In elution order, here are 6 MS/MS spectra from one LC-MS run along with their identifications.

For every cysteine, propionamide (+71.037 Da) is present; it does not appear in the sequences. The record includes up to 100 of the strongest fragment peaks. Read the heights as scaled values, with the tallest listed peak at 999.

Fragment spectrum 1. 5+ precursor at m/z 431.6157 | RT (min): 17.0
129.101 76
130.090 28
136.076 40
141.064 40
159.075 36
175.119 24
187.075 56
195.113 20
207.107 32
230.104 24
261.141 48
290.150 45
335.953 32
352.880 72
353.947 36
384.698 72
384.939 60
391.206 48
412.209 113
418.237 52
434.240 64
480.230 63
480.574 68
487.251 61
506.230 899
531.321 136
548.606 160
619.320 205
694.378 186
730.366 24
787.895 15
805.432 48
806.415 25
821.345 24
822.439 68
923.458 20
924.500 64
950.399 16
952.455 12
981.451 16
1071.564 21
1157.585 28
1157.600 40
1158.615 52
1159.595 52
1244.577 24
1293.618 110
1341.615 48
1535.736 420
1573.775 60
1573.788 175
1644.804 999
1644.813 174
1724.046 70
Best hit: RSFDIPPPPMDKDHPYNK
Match probability: 0.90
Runners-up: none
Peaks accounted for:
- y1-H2O, 129.101
- imm. Y, 136.076
- y4++, 261.141
- b3, 391.206
- y12+++, 480.230
- b4, 506.230
- b5, 619.320
- y10, 1244.577
- y11, 1341.615
- y13, 1535.736

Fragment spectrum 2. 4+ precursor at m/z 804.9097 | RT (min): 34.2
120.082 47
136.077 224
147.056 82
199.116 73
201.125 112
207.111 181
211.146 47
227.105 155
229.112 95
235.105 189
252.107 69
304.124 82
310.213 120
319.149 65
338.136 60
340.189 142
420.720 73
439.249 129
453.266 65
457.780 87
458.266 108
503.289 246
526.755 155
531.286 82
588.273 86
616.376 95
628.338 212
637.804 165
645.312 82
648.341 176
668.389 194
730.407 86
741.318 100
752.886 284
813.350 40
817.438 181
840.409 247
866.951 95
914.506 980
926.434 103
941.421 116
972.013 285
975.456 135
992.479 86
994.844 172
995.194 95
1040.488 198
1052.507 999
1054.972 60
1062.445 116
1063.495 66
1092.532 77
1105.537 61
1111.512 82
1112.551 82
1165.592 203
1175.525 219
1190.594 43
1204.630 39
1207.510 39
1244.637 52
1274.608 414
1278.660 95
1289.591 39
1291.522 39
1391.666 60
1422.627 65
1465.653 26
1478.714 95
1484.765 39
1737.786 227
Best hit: YASICQMHGIVPIVEPEILPDGDHDLKR
Match probability: 0.90
Runners-up: none
Peaks accounted for:
- imm. Y, 136.077
- a2, 207.111
- b2, 235.105
- b3-H2O, 304.124
- int IVP, 310.213
- y7++, 420.720
- int PEIL, 453.266
- y9++, 526.755
- b10++, 588.273
- b11++, 637.804
- y17+++, 648.341
- y5, 668.389
- y13++, 752.886
- y15++, 866.951
- y17++, 972.013
- y26+++, 994.844
- y9, 1052.507
- b9, 1062.445
- y10, 1165.592
- b10, 1175.525
- b11, 1274.608
- y11, 1278.660
- b13, 1484.765

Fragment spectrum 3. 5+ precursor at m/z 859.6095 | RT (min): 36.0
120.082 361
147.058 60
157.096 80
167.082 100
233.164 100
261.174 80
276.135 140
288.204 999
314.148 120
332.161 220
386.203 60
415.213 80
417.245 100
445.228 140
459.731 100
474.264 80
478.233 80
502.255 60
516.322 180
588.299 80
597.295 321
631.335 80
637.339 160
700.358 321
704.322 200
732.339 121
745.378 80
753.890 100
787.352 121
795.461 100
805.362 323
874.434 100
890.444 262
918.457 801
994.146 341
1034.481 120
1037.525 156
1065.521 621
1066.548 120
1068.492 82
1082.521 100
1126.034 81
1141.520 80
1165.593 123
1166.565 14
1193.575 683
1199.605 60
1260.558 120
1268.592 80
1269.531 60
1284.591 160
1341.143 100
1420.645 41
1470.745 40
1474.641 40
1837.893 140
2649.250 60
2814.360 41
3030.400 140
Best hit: FRCPETLFQPSFIGM[Oxidation]ESAGIHETAYNSIM[Oxidation]KCDIDIR
Match probability: 0.90
Runners-up: none
Peaks accounted for:
- imm. F, 120.082
- int FQ, 276.135
- y2, 288.204
- int PSF, 332.161
- y3-NH3, 386.203
- b7++, 459.731
- int YNSI, 478.233
- y4, 516.322
- b9++, 597.295
- y5, 631.335
- b5, 704.322
- b6-H2O, 787.352
- b6, 805.362
- b7, 918.457
- b27+++, 1034.481
- a8, 1037.525
- b8, 1065.521
- a9, 1165.593
- b9, 1193.575
- b23-NH3, 2649.250

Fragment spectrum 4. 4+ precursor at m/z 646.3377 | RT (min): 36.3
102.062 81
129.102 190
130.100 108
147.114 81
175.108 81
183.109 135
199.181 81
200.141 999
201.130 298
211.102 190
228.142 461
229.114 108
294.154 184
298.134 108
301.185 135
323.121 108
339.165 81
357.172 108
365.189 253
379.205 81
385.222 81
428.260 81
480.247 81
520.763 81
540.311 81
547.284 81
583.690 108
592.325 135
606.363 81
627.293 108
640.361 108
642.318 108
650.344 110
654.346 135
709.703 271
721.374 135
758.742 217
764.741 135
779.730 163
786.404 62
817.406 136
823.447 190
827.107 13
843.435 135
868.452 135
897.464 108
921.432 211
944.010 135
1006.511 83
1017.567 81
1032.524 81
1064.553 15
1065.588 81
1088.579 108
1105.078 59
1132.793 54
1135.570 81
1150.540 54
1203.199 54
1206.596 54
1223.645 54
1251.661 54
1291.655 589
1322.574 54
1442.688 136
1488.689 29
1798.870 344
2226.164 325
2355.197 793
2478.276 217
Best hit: NLEVTVKDLQHRLDEAENLAM[Oxidation]K
Match probability: 0.90
Runners-up: none
Peaks accounted for:
- y1-H2O, 129.102
- y1, 147.114
- a2, 200.141
- y2, 294.154
- b3-H2O, 339.165
- b3, 357.172
- y3, 365.189
- int RLD, 385.222
- y18+++, 709.703
- y21+++, 823.447
- y8, 921.432
- y19-NH3++, 1105.078
- y12, 1442.688
- y15, 1798.870
- y19, 2226.164
- y20, 2355.197

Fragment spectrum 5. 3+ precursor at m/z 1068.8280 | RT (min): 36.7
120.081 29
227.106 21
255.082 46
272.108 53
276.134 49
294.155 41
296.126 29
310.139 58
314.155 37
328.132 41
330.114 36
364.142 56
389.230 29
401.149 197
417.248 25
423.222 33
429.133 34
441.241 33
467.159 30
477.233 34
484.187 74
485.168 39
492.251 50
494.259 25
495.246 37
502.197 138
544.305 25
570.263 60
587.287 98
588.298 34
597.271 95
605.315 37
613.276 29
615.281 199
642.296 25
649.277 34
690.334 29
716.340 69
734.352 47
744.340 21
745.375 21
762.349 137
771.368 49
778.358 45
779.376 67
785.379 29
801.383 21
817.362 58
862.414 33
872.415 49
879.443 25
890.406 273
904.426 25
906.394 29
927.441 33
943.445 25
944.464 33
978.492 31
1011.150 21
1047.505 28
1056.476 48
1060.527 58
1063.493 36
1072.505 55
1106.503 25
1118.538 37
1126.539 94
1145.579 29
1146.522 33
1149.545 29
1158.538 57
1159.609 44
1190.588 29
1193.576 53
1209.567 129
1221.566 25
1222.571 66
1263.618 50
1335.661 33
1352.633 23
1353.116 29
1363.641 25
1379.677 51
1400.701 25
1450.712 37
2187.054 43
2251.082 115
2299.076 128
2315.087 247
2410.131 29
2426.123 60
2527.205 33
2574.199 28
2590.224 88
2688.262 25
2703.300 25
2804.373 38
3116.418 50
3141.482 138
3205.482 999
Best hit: CPETLFQPSFIGM[Oxidation]ESAGIHETAYNSIM[Oxidation]K
Match probability: 0.99
Runners-up: none
Peaks accounted for:
- imm. F, 120.081
- b2, 272.108
- b3, 401.149
- y4-NH3, 477.233
- b4-H2O, 484.187
- y4, 494.259
- b4, 502.197
- a5, 587.287
- b5-H2O, 597.271
- b5, 615.281
- y12++, 690.334
- a6, 734.352
- b6-H2O, 744.340
- b6, 762.349
- y6, 771.368
- a7, 862.414
- b7, 890.406
- y8, 943.445
- precursor-CH4SO+++, 1047.505
- b9-H2O, 1056.476
- y9, 1072.505
- y21-NH3++, 1149.545
- a10, 1193.576
- y10, 1209.567
- b10, 1221.566
- y12, 1379.677
- y13, 1450.712
- y21-CH4SO, 2251.082
- b21-CH4SO, 2299.076
- y21, 2315.087
- y22-NH3, 2426.123
- y23, 2590.224
- y24, 2703.300
- y25, 2804.373

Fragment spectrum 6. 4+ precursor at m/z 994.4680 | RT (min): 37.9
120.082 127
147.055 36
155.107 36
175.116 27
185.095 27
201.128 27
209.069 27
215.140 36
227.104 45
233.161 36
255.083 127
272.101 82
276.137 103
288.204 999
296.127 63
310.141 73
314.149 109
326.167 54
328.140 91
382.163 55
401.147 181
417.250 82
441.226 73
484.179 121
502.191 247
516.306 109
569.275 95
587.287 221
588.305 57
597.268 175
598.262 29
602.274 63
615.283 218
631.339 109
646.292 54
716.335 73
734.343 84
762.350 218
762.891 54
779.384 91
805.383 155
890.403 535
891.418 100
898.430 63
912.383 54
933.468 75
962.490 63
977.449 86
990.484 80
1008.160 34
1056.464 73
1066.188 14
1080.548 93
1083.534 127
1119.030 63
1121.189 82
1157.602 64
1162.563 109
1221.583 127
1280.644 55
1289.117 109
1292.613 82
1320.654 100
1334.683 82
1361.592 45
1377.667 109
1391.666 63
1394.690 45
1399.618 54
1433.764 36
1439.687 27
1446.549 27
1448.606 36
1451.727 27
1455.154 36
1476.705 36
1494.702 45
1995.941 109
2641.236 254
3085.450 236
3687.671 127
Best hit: CPETLFQPSFIGMESAGIHETAYNSIM[Oxidation]KCDIDIR
Match probability: 0.98
Runners-up: none
Peaks accounted for:
- imm. F, 120.082
- y1, 175.116
- int TL, 215.140
- int PE, 227.104
- b2, 272.101
- int FQ, 276.137
- y2, 288.204
- b3, 401.147
- b4-H2O, 484.179
- b4, 502.191
- y4, 516.306
- a5, 587.287
- y9-H2O++, 588.305
- b5-H2O, 597.268
- b5, 615.283
- y5, 631.339
- b6, 762.350
- y12++, 779.384
- y6, 805.383
- b7, 890.403
- y7, 933.468
- b9-H2O, 1056.464
- y18++, 1083.534
- y19++, 1119.030
- y20++, 1162.563
- b10, 1221.583
- y10, 1280.644
- y22++, 1292.613
- y24++, 1377.667
- b12, 1391.666
- y11, 1394.690
- y26++, 1494.702
- y16, 1995.941
- y23, 2641.236
- y27, 3085.450
- b32, 3687.671

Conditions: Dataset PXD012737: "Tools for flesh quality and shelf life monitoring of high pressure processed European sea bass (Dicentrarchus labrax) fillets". The sample originates from Dicentrarchus labrax. The sample: run type: pooled QC. The digesting enzyme was trypsin. The experiment used TripleTOF 5600 as its mass spectrometer.